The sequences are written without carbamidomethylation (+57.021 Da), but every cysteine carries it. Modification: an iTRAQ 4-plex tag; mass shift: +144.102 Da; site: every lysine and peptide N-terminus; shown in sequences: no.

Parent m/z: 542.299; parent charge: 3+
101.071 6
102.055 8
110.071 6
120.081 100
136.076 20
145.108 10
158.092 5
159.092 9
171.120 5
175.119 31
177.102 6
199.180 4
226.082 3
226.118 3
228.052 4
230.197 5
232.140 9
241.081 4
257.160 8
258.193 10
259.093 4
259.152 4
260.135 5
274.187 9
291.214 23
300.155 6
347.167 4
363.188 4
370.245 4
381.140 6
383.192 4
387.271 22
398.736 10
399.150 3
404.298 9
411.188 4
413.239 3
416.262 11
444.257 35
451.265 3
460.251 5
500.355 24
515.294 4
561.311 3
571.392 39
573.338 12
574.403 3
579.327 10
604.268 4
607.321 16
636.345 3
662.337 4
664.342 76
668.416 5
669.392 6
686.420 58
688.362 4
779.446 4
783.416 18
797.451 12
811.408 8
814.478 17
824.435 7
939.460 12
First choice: LGEYGFQN(deam)AILVR
Conf.: 0.50
Close rivals: LGEYGFQN(deam)ALIVR, probability 0.50
The I/L forms fit the peaks equally well.
Interpreted peaks for the leading candidate: 101.071 imm(Q); 102.055 imm(E); 120.081 imm(F); 136.076 imm(Y); 145.108 cleaved tag; 158.092 y1-NH3; 175.119 y1; 230.197 a1; 257.160 y2-NH3; 258.193 b1; 274.187 y2; 300.155 int N(deam)AI; 370.245 y3-NH3; 387.271 y3; 413.239 int N(deam)AIL; 416.262 a3; 444.257 b3; 500.355 y4; 571.392 y5; 579.327 a4; 607.321 b4; 636.345 a5; 664.342 b5; 669.392 y6-NH3; 686.420 y6; 783.416 a6; 797.451 y7-NH3; 811.408 b6; 814.478 y7; 939.460 b7

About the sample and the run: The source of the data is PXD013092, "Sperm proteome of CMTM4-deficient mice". The specimen is from Mus musculus. Experimental condition: material: sperm; itraq mix: Cmtm4 knockout and wild type. Protease for the digest: trypsin. Instrument of acquisition: Q Exactive.